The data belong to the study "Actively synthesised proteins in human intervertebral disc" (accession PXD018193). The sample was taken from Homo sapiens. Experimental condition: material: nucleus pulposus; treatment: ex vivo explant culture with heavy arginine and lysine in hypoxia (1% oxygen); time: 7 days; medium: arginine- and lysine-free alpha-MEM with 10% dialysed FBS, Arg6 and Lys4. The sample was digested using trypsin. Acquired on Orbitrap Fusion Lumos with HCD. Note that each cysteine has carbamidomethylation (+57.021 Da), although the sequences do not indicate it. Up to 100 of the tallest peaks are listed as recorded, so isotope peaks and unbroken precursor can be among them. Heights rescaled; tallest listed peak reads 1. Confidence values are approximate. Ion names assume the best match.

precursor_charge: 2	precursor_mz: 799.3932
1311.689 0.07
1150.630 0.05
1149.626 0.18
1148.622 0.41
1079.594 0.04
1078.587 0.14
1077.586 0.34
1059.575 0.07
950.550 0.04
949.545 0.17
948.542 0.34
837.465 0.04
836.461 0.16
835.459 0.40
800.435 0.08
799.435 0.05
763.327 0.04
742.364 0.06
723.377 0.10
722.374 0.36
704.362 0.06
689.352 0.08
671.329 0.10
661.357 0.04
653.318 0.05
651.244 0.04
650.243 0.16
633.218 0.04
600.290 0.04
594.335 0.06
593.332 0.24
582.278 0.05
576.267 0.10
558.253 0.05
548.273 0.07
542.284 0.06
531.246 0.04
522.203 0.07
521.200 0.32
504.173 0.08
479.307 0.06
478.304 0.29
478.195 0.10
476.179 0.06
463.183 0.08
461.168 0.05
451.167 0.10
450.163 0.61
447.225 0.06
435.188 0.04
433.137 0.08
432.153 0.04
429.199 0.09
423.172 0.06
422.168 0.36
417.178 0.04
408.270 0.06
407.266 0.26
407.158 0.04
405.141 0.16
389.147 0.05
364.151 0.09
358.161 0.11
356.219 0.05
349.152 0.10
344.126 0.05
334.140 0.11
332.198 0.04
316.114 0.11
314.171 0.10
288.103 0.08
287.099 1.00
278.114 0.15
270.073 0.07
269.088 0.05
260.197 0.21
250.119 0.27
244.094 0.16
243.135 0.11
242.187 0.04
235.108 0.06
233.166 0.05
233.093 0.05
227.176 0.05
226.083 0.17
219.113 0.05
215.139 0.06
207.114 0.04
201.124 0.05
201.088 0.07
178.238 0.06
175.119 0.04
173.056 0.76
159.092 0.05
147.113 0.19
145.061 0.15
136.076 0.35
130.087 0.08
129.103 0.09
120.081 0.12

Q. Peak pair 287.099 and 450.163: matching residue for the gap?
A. The match is tyrosine (Y): gap 163.064, residue mass 163.063.

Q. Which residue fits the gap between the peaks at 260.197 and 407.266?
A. With a residue mass of 147.068, phenylalanine (F) matches the gap of 147.069.

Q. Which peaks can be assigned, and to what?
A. 147.113: y1 +K, 260.197: y2 +L, 407.266: y3 +F, 478.304: y4 +A, 593.332: y5 +D, 722.374: y6 +E, 835.459: y7 +L, 948.542: y8 +L, 1077.586: y9 +E, 1148.622: y10 +A, 1311.689: y11 +Y, 173.056: b1 +[Carbamyl]-E, 287.099: b2 +N, 450.163: b3 +Y, 521.200: b4 +A, 650.243: b5 +E, 763.327: b6 +L, 129.103: y1-H2O, 130.087: y1-NH3, 242.187: y2-H2O, 704.362: y6-H2O, 1059.575: y9-H2O, 269.088: b2-H2O, 270.073: b2-NH3, 432.153: b3-H2O, 433.137: b3-NH3, 504.173: b4-NH3, 633.218: b5-NH3, 145.061: a1, 422.168: a3, 201.088: int AE, 207.114: int YA-CO, 215.139: int EL-CO, 219.113: int AF, 227.176: int LL, 235.108: int YA, 243.135: int EL, 250.119: int NY-CO, 278.114: int NY, 314.171: int AEL, 316.114: int EDA, 332.198: int AFL, 334.140: int DAF, 349.152: int NYA, 356.219: int ELL, 358.161: int LED, 364.151: int YAE, 429.199: int LEDA, 447.225: int DAFL, 463.183: int EDAF, 478.195: int NYAE, 120.081: imm(F), 136.076: imm(Y), 288.103: b2 iso1, 408.270: y3 iso1, 423.172: a3 iso1, 451.167: b3 iso1, 479.307: y4 iso1, 522.203: b4 iso1, 594.335: y5 iso1, 651.244: b5 iso1, 723.377: y6 iso1, 836.461: y7 iso1, 837.465: y7 iso2, 949.545: y8 iso1, 950.550: y8 iso2, 1078.587: y9 iso1, 1079.594: y9 iso2, 1149.626: y10 iso1, 1150.630: y10 iso2

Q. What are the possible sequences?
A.
- [Carbamyl]-ENYAELLEDAFLK | 90%

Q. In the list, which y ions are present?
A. y1, y2, y3, y4, y5, y6, y7, y8, y9, y10 and y11.

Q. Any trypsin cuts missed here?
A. No missed cleavages.